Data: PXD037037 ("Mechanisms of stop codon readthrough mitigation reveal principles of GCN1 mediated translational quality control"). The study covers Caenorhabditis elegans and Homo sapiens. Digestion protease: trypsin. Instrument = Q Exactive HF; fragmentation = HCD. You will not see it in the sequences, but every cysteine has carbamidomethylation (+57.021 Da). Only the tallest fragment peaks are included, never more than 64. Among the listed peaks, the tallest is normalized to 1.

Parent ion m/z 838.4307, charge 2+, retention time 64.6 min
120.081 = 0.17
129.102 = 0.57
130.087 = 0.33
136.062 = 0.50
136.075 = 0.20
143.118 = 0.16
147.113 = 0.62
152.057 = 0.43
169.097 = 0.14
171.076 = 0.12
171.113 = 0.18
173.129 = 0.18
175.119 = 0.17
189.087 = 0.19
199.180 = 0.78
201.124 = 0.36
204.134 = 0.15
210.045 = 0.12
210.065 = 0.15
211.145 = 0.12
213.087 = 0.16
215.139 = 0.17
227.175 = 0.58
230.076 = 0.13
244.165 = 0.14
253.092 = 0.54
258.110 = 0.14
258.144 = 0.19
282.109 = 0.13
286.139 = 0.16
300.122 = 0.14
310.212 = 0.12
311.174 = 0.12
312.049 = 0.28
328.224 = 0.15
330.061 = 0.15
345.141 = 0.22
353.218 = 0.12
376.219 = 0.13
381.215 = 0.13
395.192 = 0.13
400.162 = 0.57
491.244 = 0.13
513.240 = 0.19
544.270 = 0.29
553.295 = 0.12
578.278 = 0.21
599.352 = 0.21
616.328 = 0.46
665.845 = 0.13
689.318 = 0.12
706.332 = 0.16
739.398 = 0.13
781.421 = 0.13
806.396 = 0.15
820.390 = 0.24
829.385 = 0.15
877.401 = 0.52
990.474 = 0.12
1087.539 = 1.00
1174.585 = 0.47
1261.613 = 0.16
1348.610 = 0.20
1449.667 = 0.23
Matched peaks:
y10 1087.539
a2 199.180
y1 147.113
b2 227.175
y1-H2O 129.102
y8 877.401
y11 1174.585
y1-NH3 130.087
y10²⁺ 544.270
y7 820.390
y14 1449.667
int(DTQ) 345.141
y5 578.278
y13 1348.610
int(TS) 189.087
y2-NH3 258.144
int(LG) 171.113
int(LT) 215.139
int(LG-CO) 143.118
y12 1261.613
y6 706.332
b3 328.224
y4 491.244
y3 376.219
y6-NH3 689.318
int(TS-H2O) 171.076
int(PL) 211.145
y9 990.474
b3-H2O 310.212
Hits: {"ILTSSSPLGNQSDTQK": "99%"}
Modified residues: none | Elemental formula: C69H118N20O28 | Calculated mass: 1674.8424 Da | Mass error: +2.6 ppm | Share of listed intensity explained: 54% | Bond coverage: 13 of 15 | From protein: Kinesin motor domain-containing protein (CELE_T28C6.7, X5M5W2) | Taxon: Caenorhabditis elegans | Order taken from the database: T14-Q15